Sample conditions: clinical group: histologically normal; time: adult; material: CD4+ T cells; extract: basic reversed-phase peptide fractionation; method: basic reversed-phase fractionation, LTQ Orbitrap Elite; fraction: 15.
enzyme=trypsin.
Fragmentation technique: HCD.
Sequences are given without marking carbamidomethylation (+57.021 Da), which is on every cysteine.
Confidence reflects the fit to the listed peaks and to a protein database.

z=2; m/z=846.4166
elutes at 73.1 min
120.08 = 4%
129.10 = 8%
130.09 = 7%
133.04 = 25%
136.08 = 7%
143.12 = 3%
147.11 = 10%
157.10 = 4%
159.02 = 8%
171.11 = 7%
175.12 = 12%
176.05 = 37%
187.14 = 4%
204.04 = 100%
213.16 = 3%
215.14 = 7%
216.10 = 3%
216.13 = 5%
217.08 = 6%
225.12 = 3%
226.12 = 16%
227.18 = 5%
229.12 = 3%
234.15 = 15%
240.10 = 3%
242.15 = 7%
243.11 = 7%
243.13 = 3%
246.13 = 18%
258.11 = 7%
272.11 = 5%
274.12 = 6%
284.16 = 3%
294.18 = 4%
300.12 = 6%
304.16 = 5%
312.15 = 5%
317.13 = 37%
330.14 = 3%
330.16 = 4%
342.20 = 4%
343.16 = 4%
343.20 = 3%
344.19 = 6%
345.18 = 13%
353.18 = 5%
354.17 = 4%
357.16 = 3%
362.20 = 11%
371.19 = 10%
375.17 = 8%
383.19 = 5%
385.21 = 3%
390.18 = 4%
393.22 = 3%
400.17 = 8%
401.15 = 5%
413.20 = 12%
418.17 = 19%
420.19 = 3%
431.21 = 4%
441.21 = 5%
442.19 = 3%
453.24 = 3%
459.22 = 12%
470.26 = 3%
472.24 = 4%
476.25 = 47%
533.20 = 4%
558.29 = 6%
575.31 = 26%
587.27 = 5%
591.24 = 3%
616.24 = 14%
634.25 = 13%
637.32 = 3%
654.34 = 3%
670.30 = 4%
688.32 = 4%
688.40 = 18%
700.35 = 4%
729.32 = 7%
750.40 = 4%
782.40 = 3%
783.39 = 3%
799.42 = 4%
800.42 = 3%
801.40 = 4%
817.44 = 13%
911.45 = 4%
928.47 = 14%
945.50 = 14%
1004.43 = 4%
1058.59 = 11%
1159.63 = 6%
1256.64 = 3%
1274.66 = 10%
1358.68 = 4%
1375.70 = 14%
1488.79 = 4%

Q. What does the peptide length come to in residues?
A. 14 residues.

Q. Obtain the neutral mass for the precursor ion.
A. Evaluating 2 × (m/z − 1.00728) gives 1690.819 Da.

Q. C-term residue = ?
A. Lysine, i.e. K.

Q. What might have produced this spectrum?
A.
1. (carb)-CITDTLQELVNQSK	0.99

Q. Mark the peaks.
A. 129.10 (y(1)-H2O), 130.09 (y(1)-NH3), 133.04 (imm. C(cam)), 147.11 (y(1)), 176.05 (a(1)), 187.14 (int. IT-CO), 204.04 (b(1)), 213.16 (int. LV), 215.14 (int. IT), 216.10 (int. QS), 216.13 (y(2)-H2O), 217.08 (int. TD), 225.12 (int. EL-H2O), 234.15 (y(2)), 240.10 (int. QE-H2O), 242.15 (int. LQ), 243.11 (int. NQ), 243.13 (int. EL), 258.11 (int. QE), 312.15 (int. ITD-H2O), 317.13 (b(2)), 330.14 (int. NQS), 330.16 (int. ITD), 342.20 (int. ELV), 343.20 (int. TLQ), 344.19 (y(3)-H2O), 345.18 (y(3)-NH3), 353.18 (int. LQE-H2O), 362.20 (y(3)), 371.19 (int. LQE), 390.18 (a(3)), 400.17 (b(3)-H2O), 418.17 (b(3)), 431.21 (int. ITDT), 459.22 (y(4)-NH3), 470.26 (int. QELV), 472.24 (int. TLQE), 476.25 (y(4)), 533.20 (b(4)), 558.29 (y(5)-NH3), 575.31 (y(5)), 616.24 (b(5)-H2O), 634.25 (b(5)), 688.40 (y(6)), 729.32 (b(6)-H2O), 799.42 (y(7)-H2O), 800.42 (y(7)-NH3), 817.44 (y(7)), 928.47 (y(8)-NH3), 945.50 (y(8)), 1004.43 (b(8)), 1058.59 (y(9)), 1159.63 (y(10)), 1256.64 (y(11)-H2O), 1274.66 (y(11)), 1358.68 (y(12)-NH3), 1375.70 (y(12)), 1488.79 (y(13))

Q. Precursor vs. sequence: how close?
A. The error is -0.6 ppm, given a calculated m/z of 846.4171.